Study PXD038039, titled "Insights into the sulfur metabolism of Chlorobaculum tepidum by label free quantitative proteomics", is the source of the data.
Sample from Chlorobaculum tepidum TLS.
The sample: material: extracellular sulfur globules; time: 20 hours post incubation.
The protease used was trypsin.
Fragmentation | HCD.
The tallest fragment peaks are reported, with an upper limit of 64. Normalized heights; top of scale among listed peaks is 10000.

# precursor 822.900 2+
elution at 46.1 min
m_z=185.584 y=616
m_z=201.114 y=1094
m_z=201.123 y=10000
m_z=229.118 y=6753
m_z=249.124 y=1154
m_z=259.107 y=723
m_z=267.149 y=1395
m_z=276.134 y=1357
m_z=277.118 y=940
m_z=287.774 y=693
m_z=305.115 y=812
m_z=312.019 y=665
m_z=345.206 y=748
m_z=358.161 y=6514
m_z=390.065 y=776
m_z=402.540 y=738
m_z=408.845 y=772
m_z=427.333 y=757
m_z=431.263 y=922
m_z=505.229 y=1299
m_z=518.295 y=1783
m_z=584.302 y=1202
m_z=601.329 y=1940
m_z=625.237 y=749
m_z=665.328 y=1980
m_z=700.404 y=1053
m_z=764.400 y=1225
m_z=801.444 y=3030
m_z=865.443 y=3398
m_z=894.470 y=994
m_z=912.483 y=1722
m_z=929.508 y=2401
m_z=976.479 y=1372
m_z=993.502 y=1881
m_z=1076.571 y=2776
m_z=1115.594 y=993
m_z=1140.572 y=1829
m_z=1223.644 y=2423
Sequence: DLEFFQTVM(ox)SNGLK, 99%
Cleavages seen: 9 of 13
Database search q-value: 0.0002
Protein match: L-cysteine S-thiosulfotransferase subunit SoxA (soxA, Q8KDM7)
Measured neutral mass: 1643.785 Da
Residues the ladder does not order: D1-L2, N11-K14
Peak assignments: 201.12 -> a2 | 229.12 -> b2 | 249.12 -> int EF-28 | 259.11 -> int EF-18 | 276.13 -> int FQ | 277.12 -> int EF | 358.16 -> b3 | 431.26 -> y4 | 505.23 -> b4 | 518.30 -> y5 | 601.33 -> y6-64 | 665.33 -> y6 | 700.40 -> y7-64 | 764.40 -> y7 | 801.44 -> y8-64 | 865.44 -> y8 | 929.51 -> y9-64 | 976.48 -> y9-17 | 993.50 -> y9 | 1076.57 -> y10-64 | 1140.57 -> y10 | 1223.64 -> y11-64